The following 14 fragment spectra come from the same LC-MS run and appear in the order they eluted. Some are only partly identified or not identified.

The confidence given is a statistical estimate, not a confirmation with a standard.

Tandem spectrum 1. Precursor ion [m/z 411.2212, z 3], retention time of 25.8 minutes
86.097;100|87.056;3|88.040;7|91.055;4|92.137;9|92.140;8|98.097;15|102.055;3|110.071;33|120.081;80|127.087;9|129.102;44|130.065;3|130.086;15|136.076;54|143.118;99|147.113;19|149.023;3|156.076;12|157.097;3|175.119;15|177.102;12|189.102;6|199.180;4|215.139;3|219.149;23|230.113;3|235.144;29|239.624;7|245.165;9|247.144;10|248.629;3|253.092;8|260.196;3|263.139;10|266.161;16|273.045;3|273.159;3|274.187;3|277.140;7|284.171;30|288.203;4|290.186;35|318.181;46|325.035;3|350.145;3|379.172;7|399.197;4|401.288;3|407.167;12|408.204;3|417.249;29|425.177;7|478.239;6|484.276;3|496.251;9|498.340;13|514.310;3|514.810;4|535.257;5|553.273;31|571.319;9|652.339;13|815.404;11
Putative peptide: [Carbamidomethyl]-LFVYVGPDHK (70%); else anything else (30%)
Assigned peaks: 86.097 Imm-L/I, 88.040 Imm-D, 110.071 Imm-H, 120.081 Imm-F, 129.102 y1-H2O, 130.086 y1-NH3, 136.076 Imm-Y, 143.118 a1, 147.113 y1, 157.097 int. VG, 219.149 int. FV-CO, 235.144 int. VY-CO, 239.624 y4-H2O++, 247.144 int. FV, 248.629 y4++, 253.092 int. DH, 263.139 int. VY, 266.161 y2-H2O, 277.140 y5++, 284.171 y2, 290.186 a2, 318.181 b2, 350.145 int. PDH, 399.197 y3, 407.167 int. GPDH, 408.204 y7++, 417.249 b3, 478.239 y4-H2O, 496.251 y4, 535.257 y5-H2O, 553.273 y5, 652.339 y6, 815.404 y7

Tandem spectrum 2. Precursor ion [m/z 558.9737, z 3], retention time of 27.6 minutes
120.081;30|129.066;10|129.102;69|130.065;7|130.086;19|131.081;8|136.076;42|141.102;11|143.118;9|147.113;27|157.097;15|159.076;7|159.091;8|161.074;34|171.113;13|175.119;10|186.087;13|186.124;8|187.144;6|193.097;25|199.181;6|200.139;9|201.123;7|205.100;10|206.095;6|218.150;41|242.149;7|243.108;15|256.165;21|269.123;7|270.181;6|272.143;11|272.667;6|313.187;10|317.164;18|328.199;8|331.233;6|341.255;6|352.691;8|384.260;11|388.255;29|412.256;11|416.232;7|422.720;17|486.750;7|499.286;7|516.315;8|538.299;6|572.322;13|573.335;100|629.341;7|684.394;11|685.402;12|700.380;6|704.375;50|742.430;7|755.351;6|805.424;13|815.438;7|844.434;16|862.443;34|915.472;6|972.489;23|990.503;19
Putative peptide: [Carbamidomethyl]-MKVGVIGAGTMGQGIAK (60%); else MK[Carbamidomethyl]VGVIGAGTMGQGIAK (15%); else anything else (25%)
Same sequence; the site is what is uncertain.
Assigned peaks under the best match: 129.066 int. GA, 129.102 y1-H2O, 130.086 y1-NH3, 131.081 int. GT-CO, 143.118 int. IG-CO, 147.113 y1, 157.097 int. VG, 159.076 int. GT, 161.074 a1, 171.113 int. IG, 186.087 int. GQ, 200.139 y2-H2O, 201.123 y2-NH3, 218.150 y2, 242.149 int. IGA, 243.108 int. GQG, 256.165 int. VGV, 270.181 int. GVI, 317.164 b2, 331.233 y3, 352.691 y7++, 384.260 int. KVGV, 388.255 y4, 416.232 b3, 422.720 y9-H2O++, 486.750 y11-H2O++, 499.286 y5-NH3, 516.315 y5, 572.322 b5, 573.335 y6, 685.402 b6, 704.375 y7, 742.430 b7, 805.424 y8, 844.434 y9-H2O, 862.443 y9, 915.472 y10-H2O, 972.489 y11-H2O, 990.503 y11

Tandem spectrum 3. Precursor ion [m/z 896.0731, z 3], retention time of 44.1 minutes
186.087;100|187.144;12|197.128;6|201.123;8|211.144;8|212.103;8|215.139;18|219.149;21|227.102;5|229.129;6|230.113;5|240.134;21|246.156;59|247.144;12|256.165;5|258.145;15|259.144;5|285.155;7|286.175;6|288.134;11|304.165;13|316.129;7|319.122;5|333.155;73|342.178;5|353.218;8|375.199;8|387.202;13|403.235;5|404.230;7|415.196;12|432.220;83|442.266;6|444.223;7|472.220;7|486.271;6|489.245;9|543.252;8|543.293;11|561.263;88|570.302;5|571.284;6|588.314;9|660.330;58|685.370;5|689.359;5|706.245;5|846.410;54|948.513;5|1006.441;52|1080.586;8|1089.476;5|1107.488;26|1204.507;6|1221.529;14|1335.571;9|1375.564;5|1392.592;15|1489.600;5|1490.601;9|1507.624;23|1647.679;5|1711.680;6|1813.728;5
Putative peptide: GQFVGVTLATGM[Oxidation]N[Deamidated]GNNTC[Carbamidomethyl]WVEGEAR with an M+1 precursor (90%)
Calculated monoisotopic mass: 2684.1959 Da; Matched intensity: 88%
Assigned peaks: 186.087 b2, 187.144 int. TL-CO, 197.128 int. TL-H2O, 201.123 int. VT, 212.103 int. ATG-H2O, 215.139 int. TL, 219.149 int. FV-CO, 229.129 y2-NH3, 230.113 int. ATG, 240.134 int. GVT-H2O, 246.156 y2, 247.144 int. FV, 256.165 int. VGV, 258.145 int. GVT, 286.175 int. TLA, 304.165 int. FVG, 316.129 b3-NH3, 333.155 b3, 375.199 y3, 403.235 int. FVGV, 404.230 a4, 415.196 b4-NH3, 432.220 b4, 472.220 b5-NH3, 489.245 b5, 543.252 y5-H2O, 561.263 y5, 570.302 b6-H2O, 571.284 b6-NH3, 588.314 b6, 660.330 y6, 689.359 b7, 846.410 y7, 1006.441 y8, 1089.476 y9-H2O, 1107.488 y9, 1204.507 y10-NH3, 1221.529 y10, 1335.571 y11, 1375.564 y12-NH3, 1392.592 y12, 1489.600 y13-H2O, 1490.601 y13-NH3, 1507.624 y13, 1647.679 y15-CH4SO, 1711.680 y15

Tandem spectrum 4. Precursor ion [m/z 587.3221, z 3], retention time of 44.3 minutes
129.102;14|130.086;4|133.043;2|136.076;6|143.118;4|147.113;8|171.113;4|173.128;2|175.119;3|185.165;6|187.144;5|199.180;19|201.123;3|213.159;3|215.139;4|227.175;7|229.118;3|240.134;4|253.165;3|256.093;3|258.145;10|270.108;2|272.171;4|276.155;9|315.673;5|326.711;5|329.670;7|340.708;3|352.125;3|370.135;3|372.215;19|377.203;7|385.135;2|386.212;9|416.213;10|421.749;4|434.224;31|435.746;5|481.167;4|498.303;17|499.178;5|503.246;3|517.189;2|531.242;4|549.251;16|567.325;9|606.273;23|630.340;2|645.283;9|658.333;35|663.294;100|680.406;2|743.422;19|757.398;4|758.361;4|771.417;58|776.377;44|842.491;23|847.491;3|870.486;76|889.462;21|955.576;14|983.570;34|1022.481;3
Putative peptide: LRLDC[Carbamidomethyl]LVILGGN[Deamidated]GTEK with an M+1 precursor (90%)
Calculated monoisotopic mass: 1757.9346 Da; Matched intensity: 86%
Assigned peaks: 129.102 y1-H2O, 130.086 y1-NH3, 133.043 Imm-C(cam), 143.118 int. LG-CO, 147.113 y1, 171.113 int. LG, 185.165 int. LV-CO, 199.180 int. IL-CO, 201.123 int. LD-CO, 213.159 int. LV, 227.175 int. IL, 229.118 int. LD, 253.165 b2-NH3, 258.145 y2-H2O, 276.155 y2, 329.670 b5++, 377.203 y3, 386.212 b6++, 416.213 y4-H2O, 434.224 y4, 435.746 b7++, 498.303 b4, 531.242 y5-H2O, 549.251 y5, 606.273 y6, 630.340 a5, 645.283 y7-H2O, 658.333 b5, 663.294 y7, 743.422 a6, 758.361 y8-H2O, 771.417 b6, 776.377 y8, 842.491 a7, 870.486 b7, 889.462 y9, 955.576 a8, 983.570 b8

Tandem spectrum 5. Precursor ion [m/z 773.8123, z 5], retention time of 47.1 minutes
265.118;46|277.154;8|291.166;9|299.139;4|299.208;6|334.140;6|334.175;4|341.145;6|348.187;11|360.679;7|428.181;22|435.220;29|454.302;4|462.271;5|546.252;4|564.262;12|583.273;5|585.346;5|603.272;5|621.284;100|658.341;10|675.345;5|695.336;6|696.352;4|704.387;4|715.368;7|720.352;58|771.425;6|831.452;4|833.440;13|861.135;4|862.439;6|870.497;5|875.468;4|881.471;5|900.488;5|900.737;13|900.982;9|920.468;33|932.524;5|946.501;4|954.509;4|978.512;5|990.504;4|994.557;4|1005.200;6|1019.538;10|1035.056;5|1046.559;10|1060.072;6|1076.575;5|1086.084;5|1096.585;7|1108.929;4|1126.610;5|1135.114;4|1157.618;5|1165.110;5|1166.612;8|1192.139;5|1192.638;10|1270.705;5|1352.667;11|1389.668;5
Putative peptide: TYYLGKPNELEILHGINLTVNKGEFVSIVGESGSGK with an M+2 precursor (98%)
Calculated monoisotopic mass: 3862.0153 Da; Matched intensity: 76%
Assigned peaks: 265.118 b2, 277.154 int. YL, 291.166 y3, 299.208 int. LGK, 334.140 int. GEF, 334.175 int. YLG, 341.145 int. PNE, 348.187 y4, 360.679 y8++, 428.181 b3, 435.220 y5, 462.271 int. YLGK, 546.252 y6-H2O, 564.262 y6, 583.273 int. PNELE, 603.272 y7-H2O, 621.284 y7, 696.352 int. PNELEI, 720.352 y8, 833.440 y9, 920.468 y10, 954.509 y19++, 978.512 b17++, 1019.538 y11, 1035.056 b18++, 1046.559 y30+++, 1076.575 b19-H2O++, 1096.585 y22++, 1126.610 b20-NH3++, 1135.114 b20++, 1165.110 y23++, 1166.612 y12, 1192.139 b21++, 1192.638 b21++ 13C, 1352.667 y14

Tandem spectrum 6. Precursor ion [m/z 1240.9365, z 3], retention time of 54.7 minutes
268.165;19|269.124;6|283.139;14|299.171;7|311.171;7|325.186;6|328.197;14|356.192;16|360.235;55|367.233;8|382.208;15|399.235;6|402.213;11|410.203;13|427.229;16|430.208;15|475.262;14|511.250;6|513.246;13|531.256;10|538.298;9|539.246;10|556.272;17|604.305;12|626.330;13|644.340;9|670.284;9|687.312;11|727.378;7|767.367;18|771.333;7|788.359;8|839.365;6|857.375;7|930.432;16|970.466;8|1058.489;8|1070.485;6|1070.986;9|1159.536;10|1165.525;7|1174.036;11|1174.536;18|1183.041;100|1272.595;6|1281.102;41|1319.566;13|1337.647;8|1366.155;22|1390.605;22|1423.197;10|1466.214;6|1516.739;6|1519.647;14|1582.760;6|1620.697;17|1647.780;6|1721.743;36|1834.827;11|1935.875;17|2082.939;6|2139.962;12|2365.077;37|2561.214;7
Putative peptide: GANLAEMTSIGLPVPQGFTITTEAC[Carbamidomethyl]TQYYEDGRK with an M+2 precursor (99%)
Calculated monoisotopic mass: 3717.7655 Da; Matched intensity: 90%
Assigned peaks: 268.165 int. GLP, 283.139 int. PQG, 299.171 int. ANL, 325.186 int. VPQ, 328.197 a4, 356.192 b4, 360.235 y3, 367.233 int. GLPV, 382.208 int. VPQG, 399.235 a5, 410.203 b5-NH3, 427.229 b5, 430.208 int. PQGF, 475.262 y4, 531.256 int. PQGFT, 539.246 b6-NH3, 556.272 b6, 604.305 y5, 626.330 int. PVPQGF, 644.340 int. PQGFTI, 670.284 b7-NH3, 687.312 b7, 767.367 y6, 771.333 b8-NH3, 788.359 b8, 857.375 b9-H2O, 930.432 y7, 970.466 b10-H2O, 1058.489 y8, 1070.485 y18++, 1070.986 y18++ 13C, 1159.536 y9, 1174.036 y20-H2O++, 1174.536 y20-NH3++, 1183.041 y20++, 1272.595 y22-NH3++, 1281.102 y22++, 1319.566 y10, 1337.647 y23++, 1366.155 y24++, 1390.605 y11, 1466.214 y26++, 1516.739 y27++, 1519.647 y12, 1620.697 y13, 1721.743 y14, 1834.827 y15, 1935.875 y16, 2082.939 y17, 2139.962 y18, 2365.077 y20, 2561.214 y22

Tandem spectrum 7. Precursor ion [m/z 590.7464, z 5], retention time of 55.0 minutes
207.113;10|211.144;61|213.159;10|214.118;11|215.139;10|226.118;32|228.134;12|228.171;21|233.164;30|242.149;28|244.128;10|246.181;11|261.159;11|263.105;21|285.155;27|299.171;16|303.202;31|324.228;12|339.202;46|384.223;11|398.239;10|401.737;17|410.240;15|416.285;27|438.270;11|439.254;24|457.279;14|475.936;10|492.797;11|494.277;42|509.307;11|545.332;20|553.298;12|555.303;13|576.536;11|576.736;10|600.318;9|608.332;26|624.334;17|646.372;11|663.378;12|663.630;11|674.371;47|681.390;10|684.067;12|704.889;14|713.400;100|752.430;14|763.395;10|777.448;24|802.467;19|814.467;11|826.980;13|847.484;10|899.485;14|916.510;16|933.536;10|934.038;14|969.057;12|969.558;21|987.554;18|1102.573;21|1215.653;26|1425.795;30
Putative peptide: APIQVDKFIANVVKPILDANKEELGVK with an M+1 precursor (98%)
Calculated monoisotopic mass: 2947.6746 Da; Matched intensity: 82%; Organism: Roseburia intestinalis
Assigned peaks: 211.144 int. PI, 214.118 int. NV, 228.134 int. QV, 228.171 y2-H2O, 233.164 int. FI-CO, 242.149 int. IQ, 244.128 int. DK, 246.181 y2, 261.159 int. FI, 285.155 int. ANV, 299.171 int. IAN, 303.202 y3, 324.228 int. PIL, 339.202 int. PIQ, 384.223 int. ANVV, 398.239 int. IANV, 401.737 y7++, 410.240 b4, 416.285 y4, 438.270 int. PIQV, 439.254 int. PILD, 475.936 y13+++, 494.277 y9++, 509.307 b5, 545.332 y5, 553.298 int. PIQVD, 608.332 y11++, 624.334 b6, 646.372 y18+++, 674.371 y6, 681.390 int. PIQVDK, 684.067 y19+++, 704.889 y13-NH3++, 713.400 y13++, 752.430 b7, 777.448 y14++, 802.467 y7, 826.980 y15++, 916.510 y8, 933.536 y17++, 934.038 y17++ 13C, 969.057 y18++, 969.558 y18++ 13C, 987.554 y9, 1102.573 y10, 1215.653 y11, 1425.795 y13

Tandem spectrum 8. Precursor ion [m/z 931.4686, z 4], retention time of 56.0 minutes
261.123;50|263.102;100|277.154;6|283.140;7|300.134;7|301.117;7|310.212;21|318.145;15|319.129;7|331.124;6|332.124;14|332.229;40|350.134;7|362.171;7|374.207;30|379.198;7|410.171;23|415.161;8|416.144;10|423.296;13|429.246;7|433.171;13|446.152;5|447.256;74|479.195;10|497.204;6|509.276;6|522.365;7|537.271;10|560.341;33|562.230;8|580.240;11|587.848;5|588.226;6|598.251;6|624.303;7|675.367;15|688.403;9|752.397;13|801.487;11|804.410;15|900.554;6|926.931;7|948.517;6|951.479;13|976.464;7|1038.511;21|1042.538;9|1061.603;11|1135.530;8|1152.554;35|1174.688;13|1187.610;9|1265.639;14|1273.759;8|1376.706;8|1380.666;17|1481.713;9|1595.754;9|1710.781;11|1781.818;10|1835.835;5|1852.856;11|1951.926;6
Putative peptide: FDFSTPYIYSKPVLIVAADNTDINSFEDIN[Deamidated]GKK (99%)
Calculated monoisotopic mass: 3721.8403 Da; Matched intensity: 83%; Organism: Roseburia intestinalis
Assigned peaks: 261.123 int. PY, 263.102 b2, 277.154 int. YI, 301.117 int. ADN, 310.212 int. PVL, 331.124 int. DNT, 332.124 int. DFS-H2O, 332.229 y3, 350.134 int. DFS, 362.171 int. TPY, 374.207 int. PYI, 379.198 int. YSK, 410.171 b3, 423.296 int. PVLI, 429.246 y4-H2O, 446.152 int. DNTD, 447.256 y4, 479.195 b4-H2O, 497.204 b4, 522.365 int. PVLIV, 537.271 int. PYIY, 560.341 y5, 580.240 b5-H2O, 598.251 b5, 624.303 int. PYIYS, 675.367 y6, 752.397 int. PYIYSK, 804.410 y7, 926.931 y17++, 951.479 y8, 976.464 y18++, 1038.511 y9, 1042.538 y28+++, 1135.530 y10-NH3, 1152.554 y10, 1187.610 y22++, 1265.639 y11, 1376.706 y25++, 1380.666 y12, 1481.713 y13, 1595.754 y14, 1710.781 y15, 1781.818 y16, 1835.835 y17-NH3, 1852.856 y17, 1951.926 y18

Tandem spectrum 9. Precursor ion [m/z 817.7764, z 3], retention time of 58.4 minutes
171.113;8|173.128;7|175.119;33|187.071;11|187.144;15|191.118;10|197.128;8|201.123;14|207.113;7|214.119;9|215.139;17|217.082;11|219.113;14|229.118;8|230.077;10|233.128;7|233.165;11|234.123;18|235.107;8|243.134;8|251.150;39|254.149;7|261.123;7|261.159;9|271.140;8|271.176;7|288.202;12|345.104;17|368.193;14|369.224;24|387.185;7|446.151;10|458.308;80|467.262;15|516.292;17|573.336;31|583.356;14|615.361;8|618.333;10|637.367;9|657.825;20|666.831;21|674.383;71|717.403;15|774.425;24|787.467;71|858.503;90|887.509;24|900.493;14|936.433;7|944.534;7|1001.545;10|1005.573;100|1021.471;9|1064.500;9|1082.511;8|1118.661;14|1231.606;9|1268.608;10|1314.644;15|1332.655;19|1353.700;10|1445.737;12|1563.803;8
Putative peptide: IHPGVNVGIGGDDTLFALTDGILR with an M+1 precursor (99%)
Calculated monoisotopic mass: 2449.2965 Da; Matched intensity: 79%; Organism: Roseburia intestinalis
Assigned peaks: 171.113 int. GI, 175.119 y1, 187.144 int. TL-CO, 191.118 int. FA-CO, 197.128 int. TL-H2O, 214.119 int. VN, 215.139 int. TL, 217.082 int. DT, 219.113 int. FA, 230.077 int. GGD, 233.165 int. LF-CO, 251.150 b2, 254.149 int. PGV, 261.159 int. LF, 271.140 int. GVN, 271.176 y2-NH3, 288.202 y2, 345.104 int. GGDD, 368.193 int. PGVN, 387.185 int. LTDG, 458.308 y4, 467.262 int. PGVNV, 573.336 y5, 618.333 b6, 657.825 b14-H2O++, 666.831 b14++, 674.383 y6, 717.403 b7, 774.425 b8, 787.467 y7, 858.503 y8, 887.509 b9, 944.534 b10, 1001.545 b11, 1005.573 y9, 1118.661 y10, 1231.606 b13, 1314.644 b14-H2O, 1332.655 b14, 1445.737 b15, 1563.803 y15

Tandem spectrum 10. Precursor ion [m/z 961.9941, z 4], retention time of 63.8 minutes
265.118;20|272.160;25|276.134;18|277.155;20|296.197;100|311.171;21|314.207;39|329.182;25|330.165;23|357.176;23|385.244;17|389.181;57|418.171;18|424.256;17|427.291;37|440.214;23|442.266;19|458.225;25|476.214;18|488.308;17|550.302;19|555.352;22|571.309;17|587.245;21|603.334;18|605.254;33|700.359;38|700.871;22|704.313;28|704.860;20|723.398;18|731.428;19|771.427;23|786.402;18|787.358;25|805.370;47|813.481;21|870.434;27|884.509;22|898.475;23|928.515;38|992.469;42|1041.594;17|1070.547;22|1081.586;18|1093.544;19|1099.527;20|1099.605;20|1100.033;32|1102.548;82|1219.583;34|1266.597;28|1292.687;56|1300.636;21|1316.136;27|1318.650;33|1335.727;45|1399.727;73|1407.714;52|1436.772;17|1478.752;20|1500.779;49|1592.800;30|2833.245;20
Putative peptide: VTIIQSEINTIVNGYTLDEFNAN[Deamidated]GYQNVKDDILK with an M+2 precursor (90%)
Calculated monoisotopic mass: 3841.9262 Da; Matched intensity: 44%; Organism: Roseburia intestinalis
Assigned peaks: 296.197 b3-H2O, 311.171 int. IQS-H2O, 314.207 b3, 329.182 int. IQS, 330.165 int. SEI, 357.176 int. EIN, 427.291 b4, 442.266 int. IIQS, 458.225 int. IQSE, 488.308 y4, 555.352 b5, 603.334 y5, 731.428 y6, 771.427 b7, 813.481 y7-NH3, 870.434 y15++, 884.509 b8, 992.469 y17++, 1081.586 b10-H2O, 1099.527 y19++, 1099.605 b10, 1100.033 y19++ 13C, 1266.597 y22++, 1292.687 y11, 1316.136 y23++, 1407.714 y12, 1478.752 y13, 1592.800 y14

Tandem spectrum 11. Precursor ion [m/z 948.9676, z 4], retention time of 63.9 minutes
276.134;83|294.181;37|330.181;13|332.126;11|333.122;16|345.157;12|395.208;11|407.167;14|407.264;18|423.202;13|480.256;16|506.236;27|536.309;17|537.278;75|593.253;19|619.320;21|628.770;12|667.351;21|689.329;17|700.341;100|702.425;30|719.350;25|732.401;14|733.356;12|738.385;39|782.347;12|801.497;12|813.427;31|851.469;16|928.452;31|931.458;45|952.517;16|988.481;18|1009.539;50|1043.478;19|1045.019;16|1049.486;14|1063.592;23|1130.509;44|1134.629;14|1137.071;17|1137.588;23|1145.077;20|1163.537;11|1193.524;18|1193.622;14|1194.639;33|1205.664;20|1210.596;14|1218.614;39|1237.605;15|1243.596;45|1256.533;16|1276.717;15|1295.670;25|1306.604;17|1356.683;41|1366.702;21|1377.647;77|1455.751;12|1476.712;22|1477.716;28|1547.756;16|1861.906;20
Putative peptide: GFAFSSGQAANM[Oxidation]AVFSLLNPGDHVILSDDIYGGTFR with an M+2 precursor (99%)
Calculated monoisotopic mass: 3789.8097 Da; Matched intensity: 49%; Organism: Roseburia intestinalis
Assigned peaks: 276.134 b3, 333.122 int. ANM[Oxidation], 395.208 a4, 407.167 int. PGDH, 423.202 b4, 480.256 y4, 506.236 int. PGDHV, 537.278 y5, 619.320 int. PGDHVI, 700.341 y6, 782.347 b8, 813.427 y7, 928.452 y8, 931.458 y17++, 988.481 y18++, 1043.478 y9, 1045.019 y19++, 1130.509 y10, 1145.077 y21++, 1218.614 y22++, 1243.596 y11, 1256.533 b13, 1356.683 y12, 1455.751 y13, 1861.906 y17

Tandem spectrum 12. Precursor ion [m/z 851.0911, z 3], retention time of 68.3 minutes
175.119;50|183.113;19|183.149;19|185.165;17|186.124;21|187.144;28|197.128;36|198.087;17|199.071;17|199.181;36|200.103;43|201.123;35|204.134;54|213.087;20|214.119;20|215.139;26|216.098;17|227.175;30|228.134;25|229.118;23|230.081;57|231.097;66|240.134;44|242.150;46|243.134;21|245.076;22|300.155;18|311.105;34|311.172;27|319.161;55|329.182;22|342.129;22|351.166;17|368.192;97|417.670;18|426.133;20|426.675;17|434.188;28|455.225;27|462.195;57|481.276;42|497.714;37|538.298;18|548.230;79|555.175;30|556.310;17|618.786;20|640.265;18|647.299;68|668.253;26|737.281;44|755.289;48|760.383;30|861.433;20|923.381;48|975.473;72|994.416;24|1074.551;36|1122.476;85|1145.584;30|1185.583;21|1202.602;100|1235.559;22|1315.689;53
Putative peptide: YM[Oxidation]DELSPAAQIIGAVNTIVNDN[Deamidated]GK with an M+1 precursor (90%)
Calculated monoisotopic mass: 2549.2319 Da; Matched intensity: 76%
Assigned peaks: 183.113 int. LS-H2O, 186.124 y2-H2O, 187.144 int. TI-CO, 197.128 int. TI-H2O, 198.087 int. NT-H2O, 199.181 int. II-CO, 200.103 int. AQ, 201.123 int. LS, 204.134 y2, 214.119 int. VN, 215.139 int. TI, 216.098 int. NT, 227.175 int. II, 228.134 int. GAV, 240.134 int. PAA, 242.150 int. QI, 243.134 int. EL, 245.076 int. DE, 311.105 b2, 311.172 int. NTI-H2O, 319.161 y3, 329.182 int. NTI, 368.192 int. PAAQ, 426.133 b3, 434.188 y4, 481.276 int. PAAQI, 548.230 y5, 555.175 b4, 640.265 a5, 647.299 y6, 668.253 b5, 737.281 b6-H2O, 755.289 b6, 760.383 y7, 861.433 y8, 923.381 b8, 975.473 y9, 994.416 b9, 1074.551 y10, 1122.476 b10, 1145.584 y11, 1185.583 y12-NH3, 1202.602 y12, 1235.559 b11, 1315.689 y13

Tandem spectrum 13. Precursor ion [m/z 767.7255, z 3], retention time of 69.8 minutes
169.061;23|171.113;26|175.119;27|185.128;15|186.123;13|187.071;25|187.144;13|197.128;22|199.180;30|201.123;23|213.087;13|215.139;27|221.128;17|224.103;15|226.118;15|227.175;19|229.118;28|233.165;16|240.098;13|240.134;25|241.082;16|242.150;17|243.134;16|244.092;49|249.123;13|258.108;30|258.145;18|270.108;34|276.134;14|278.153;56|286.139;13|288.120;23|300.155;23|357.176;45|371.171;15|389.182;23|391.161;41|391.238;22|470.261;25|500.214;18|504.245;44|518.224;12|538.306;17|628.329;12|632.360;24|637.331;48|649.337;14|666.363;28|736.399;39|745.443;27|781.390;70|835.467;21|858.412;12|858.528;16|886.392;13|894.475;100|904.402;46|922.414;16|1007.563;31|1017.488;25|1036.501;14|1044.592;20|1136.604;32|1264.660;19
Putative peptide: EGTFTEKEIQEIIDQFIMK with an M+2 precursor (99%)
Calculated monoisotopic mass: 2298.1454 Da; Matched intensity: 46%; Organism: Roseburia intestinalis
Assigned peaks: 169.061 b2-H2O, 187.071 b2, 270.108 b3-H2O, 278.153 y2, 288.120 b3, 357.176 int. IDQ, 391.161 int. DQF, 391.238 y3, 470.261 int. IIDQ, 504.245 int. IDQF, 518.224 b5-H2O, 538.306 y4, 649.337 y5-NH3, 666.363 y5, 781.390 y6, 894.475 y7, 904.402 b8-H2O, 922.414 b8, 1007.563 y8, 1017.488 b9-H2O, 1136.604 y9, 1264.660 y10

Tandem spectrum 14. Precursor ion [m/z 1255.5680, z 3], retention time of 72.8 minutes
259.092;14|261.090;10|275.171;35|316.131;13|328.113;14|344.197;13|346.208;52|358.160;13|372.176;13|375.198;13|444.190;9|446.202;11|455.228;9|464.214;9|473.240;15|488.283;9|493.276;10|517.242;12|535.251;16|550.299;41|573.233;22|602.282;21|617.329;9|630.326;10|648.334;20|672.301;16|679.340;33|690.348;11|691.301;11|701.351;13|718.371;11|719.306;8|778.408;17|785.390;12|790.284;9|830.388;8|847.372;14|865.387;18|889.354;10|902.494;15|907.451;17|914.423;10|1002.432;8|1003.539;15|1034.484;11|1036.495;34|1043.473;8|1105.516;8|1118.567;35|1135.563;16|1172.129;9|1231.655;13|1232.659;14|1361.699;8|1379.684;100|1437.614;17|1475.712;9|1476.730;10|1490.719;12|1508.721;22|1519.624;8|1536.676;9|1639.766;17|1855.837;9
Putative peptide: AASSFALGC[Carbamidomethyl]PAM[Oxidation]GAEVLEESEMEPFVEEVEGFAAGK with an M+2 precursor (99%)
Calculated monoisotopic mass: 3761.6787 Da; Matched intensity: 69%
Assigned peaks: 259.092 int. EE, 261.090 int. EM, 275.171 y3, 316.131 int. PAM[Oxidation], 344.197 int. PFV, 346.208 y4, 358.160 int. VEE, 372.176 int. LEE, 444.190 int. PAM[Oxidation]GA, 446.202 b5-H2O, 464.214 b5, 473.240 int. EPFV, 493.276 y5, 517.242 b6-H2O, 535.251 b6, 550.299 y6, 573.233 int. PAM[Oxidation]GAE, 602.282 int. PFVEE, 630.326 b7-H2O, 648.334 b7, 679.340 y7, 690.348 y13++, 701.351 int. PFVEEV, 778.408 y8, 847.372 b9-H2O, 865.387 b9, 907.451 y9, 1036.495 y10, 1135.563 y11, 1379.684 y13, 1437.614 b15, 1490.719 y14-H2O, 1508.721 y14, 1536.676 b16, 1639.766 y15, 1855.837 y17

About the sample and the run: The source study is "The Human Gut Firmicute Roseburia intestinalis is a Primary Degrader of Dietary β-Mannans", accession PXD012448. Sampled organism(s): Roseburia intestinalis L1-82. Conditions of this sample: strain: L1-82; genome: PRJNA30005; medium: YCFA with 0.5% glucose; time: mid-exponential phase. Digestion: trypsin. Fragmentation: HCD; instrument: Q Exactive.